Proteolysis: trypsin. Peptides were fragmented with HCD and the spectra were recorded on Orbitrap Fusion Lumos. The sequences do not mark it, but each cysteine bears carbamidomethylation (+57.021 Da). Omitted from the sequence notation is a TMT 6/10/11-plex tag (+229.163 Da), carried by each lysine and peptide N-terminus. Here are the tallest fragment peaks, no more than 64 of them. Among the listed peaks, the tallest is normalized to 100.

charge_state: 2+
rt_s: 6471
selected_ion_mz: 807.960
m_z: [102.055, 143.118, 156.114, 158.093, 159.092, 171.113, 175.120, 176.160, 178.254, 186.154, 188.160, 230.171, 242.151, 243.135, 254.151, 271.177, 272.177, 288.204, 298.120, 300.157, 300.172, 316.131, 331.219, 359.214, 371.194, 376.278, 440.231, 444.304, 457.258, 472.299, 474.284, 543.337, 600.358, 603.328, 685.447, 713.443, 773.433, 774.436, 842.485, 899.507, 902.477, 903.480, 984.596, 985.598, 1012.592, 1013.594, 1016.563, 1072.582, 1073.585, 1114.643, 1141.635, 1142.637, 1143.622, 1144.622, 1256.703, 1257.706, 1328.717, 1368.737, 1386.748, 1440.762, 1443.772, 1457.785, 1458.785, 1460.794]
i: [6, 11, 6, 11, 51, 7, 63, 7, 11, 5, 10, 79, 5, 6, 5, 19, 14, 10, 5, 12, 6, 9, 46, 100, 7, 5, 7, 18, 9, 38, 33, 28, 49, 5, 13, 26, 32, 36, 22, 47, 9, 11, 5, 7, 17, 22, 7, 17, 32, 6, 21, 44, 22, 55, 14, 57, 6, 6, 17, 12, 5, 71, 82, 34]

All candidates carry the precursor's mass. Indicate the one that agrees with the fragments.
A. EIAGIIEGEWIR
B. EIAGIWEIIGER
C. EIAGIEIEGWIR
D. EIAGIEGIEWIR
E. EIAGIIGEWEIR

D
Matches among the b and y ions: 15 for A, 12 for B, 15 for C, 18 for D and 13 for E.

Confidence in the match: near certain, 99%
Fragment assignments:
175.120 → y1
288.204 → y2
474.284 → y3
603.328 → y4
773.433 → y6
902.477 → y7
1072.582 → y9
1143.622 → y10
1256.703 → y11
359.214 → b1
472.299 → b2
543.337 → b3
600.358 → b4
713.443 → b5
842.485 → b6
899.507 → b7
1012.592 → b8
1141.635 → b9
158.093 → y1-NH3
271.177 → y2-NH3
457.258 → y3-NH3
331.219 → a1
444.304 → a2
685.447 → a5
984.596 → a8
143.118 → internal GI-CO
171.113 → internal GI
242.151 → internal IAG
243.135 → internal IE
272.177 → internal WI-CO
298.120 → internal EW-H2O
300.157 → internal GIE
300.172 → internal WI
316.131 → internal EW
371.194 → internal AGIE
102.055 → imm E
159.092 → imm W
230.171 → intact tag